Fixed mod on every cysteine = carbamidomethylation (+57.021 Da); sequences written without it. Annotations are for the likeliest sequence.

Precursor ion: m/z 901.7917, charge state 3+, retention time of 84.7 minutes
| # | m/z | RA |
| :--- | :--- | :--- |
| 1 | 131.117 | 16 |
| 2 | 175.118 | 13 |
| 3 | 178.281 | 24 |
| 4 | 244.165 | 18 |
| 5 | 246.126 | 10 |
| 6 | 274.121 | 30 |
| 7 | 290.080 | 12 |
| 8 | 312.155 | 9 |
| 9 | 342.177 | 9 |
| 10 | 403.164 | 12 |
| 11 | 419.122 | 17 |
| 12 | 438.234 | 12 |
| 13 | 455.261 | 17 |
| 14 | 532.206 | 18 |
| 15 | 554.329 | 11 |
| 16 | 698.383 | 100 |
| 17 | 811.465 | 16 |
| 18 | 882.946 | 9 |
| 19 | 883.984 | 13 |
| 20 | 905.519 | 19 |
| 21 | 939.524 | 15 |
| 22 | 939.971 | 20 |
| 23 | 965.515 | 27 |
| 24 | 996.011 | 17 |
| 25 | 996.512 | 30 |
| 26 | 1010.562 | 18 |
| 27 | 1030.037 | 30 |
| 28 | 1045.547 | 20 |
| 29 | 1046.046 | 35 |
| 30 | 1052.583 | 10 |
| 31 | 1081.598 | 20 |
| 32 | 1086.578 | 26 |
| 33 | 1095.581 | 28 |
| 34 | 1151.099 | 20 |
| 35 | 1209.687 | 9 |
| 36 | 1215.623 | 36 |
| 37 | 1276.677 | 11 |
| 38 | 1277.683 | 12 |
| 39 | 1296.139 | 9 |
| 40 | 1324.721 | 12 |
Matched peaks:
y1	175.118
a2	246.126
b2	274.121
internal-CE	290.080
b3	403.164
internal-CEE	419.122
b4	532.206
y6	698.383
y7	811.465
y16++	883.984
y8	939.524
y17++	965.515
y9	1010.562
y18++	1030.037
y10	1081.598
y19++	1086.578
y20++	1151.099
y11	1209.687
y21++	1215.623
y12	1324.721
Matches:
#1 LCEELEYSELLDKAAQIPSPLER - 99%
Mods: only the fixed ones | Chemical formula: C118H191N29O41S | Calculated mass: 2702.3473 Da | Precursor error: +2.2 ppm | Protein: Oxysterol-binding protein-related protein 3 (OSBPL3, Q9H4L5) | Position in protein: 559-581 | Observed mass: 2702.353 Da

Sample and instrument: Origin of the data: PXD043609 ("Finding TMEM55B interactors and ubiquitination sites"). The sample derives from Homo sapiens. Digested with trypsin. Peptides were fragmented with HCD and the spectra were recorded on Orbitrap Fusion Lumos.